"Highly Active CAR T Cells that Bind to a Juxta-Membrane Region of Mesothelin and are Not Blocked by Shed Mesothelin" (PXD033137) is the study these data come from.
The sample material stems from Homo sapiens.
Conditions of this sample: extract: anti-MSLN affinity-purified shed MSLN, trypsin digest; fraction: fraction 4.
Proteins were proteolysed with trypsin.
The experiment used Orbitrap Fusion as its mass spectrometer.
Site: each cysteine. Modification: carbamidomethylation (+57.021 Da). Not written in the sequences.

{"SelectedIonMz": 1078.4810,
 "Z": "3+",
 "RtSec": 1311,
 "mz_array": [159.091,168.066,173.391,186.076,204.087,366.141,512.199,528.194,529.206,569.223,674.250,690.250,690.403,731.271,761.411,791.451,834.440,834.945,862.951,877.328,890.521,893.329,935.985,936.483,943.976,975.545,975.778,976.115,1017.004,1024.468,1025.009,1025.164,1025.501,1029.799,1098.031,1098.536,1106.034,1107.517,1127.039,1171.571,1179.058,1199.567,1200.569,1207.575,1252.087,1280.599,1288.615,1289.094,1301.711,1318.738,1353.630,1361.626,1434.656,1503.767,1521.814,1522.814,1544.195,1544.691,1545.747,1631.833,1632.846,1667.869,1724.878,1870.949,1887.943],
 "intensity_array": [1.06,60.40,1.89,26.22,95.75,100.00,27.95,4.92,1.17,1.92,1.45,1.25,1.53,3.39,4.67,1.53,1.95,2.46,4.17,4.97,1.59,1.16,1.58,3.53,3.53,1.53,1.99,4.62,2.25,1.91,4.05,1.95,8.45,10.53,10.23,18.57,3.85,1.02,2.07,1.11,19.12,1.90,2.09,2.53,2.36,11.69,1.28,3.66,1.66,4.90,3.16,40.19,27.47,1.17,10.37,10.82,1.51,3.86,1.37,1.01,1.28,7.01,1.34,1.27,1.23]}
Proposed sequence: KWNVTSLETLK carrying about 1915 Da of N-glycan of unsettled composition
Match confidence: 90%
Neutral mass: 3232.421 Da
Peak annotations:
y6 690.403
y7 791.451
y8 890.521
HexNAc-2H2O oxonium 168.066
HexNAc-H2O oxonium 186.076
HexNAc oxonium 204.087
HexHexNAc oxonium 366.141
HexHexNAcFuc oxonium 512.199
Hex2HexNAc oxonium 528.194
Y1++ 761.411
Y1+Fuc++ 834.440
Y2++ 862.951
Y2+Fuc++ 935.985
Y3++ 943.976
Y4++ 1025.009
Y5++ 1106.034
Y0 1318.738
Y1 1521.814
Y1+Fuc 1667.869
Y2 1724.878
Y2+Fuc 1870.949
Imm-W 159.091
Y1+Fuc++ isotope 834.945
Y1 isotope 1522.814